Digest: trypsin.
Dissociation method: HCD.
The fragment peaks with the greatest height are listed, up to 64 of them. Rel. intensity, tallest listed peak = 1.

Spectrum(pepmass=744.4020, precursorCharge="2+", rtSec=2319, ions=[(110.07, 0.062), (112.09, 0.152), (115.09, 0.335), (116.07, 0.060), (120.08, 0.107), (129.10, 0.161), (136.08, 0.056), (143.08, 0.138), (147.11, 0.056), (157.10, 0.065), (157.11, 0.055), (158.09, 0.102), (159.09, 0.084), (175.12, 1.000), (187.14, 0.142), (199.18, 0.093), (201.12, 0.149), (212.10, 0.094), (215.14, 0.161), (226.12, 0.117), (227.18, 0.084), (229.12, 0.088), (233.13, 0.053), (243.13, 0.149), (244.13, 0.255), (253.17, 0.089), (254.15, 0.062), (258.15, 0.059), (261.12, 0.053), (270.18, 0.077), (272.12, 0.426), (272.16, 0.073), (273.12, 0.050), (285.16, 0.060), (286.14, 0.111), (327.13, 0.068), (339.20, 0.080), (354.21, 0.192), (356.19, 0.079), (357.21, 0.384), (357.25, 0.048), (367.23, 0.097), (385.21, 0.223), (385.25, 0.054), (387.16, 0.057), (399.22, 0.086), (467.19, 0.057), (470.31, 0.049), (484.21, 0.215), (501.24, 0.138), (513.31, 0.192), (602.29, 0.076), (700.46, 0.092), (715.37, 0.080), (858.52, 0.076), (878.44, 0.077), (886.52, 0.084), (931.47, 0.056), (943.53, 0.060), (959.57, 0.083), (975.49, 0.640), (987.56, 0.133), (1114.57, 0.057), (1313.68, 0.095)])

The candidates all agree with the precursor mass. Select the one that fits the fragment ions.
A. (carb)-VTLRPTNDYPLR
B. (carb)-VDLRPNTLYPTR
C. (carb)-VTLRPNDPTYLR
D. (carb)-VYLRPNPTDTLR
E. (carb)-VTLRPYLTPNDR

It is E, (carb)-VTLRPYLTPNDR.

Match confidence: 99%
Fragment matches: y1 (175.12), y4 (501.24), y5 (602.29), y6 (715.37), y7 (878.44), y8 (975.49), b1 (143.08), b2 (244.13), b3 (357.21), b4 (513.31), b7 (886.52), b8 (987.56), b11 (1313.68), y1-H2O (157.11), y1-NH3 (158.09), y2-NH3 (273.12), y3-NH3 (387.16), y4-NH3 (484.21), y9-NH3 (1114.57), b2-H2O (226.12), b3-H2O (339.20), a1 (115.09), a7 (858.52), a8 (959.57), int. TL-CO (187.14), int. PN (212.10), int. TL (215.14), int. PY-CO (233.13), int. PY (261.12), int. PND (327.13), immonium R-NH3 (112.09), immonium Y (136.08)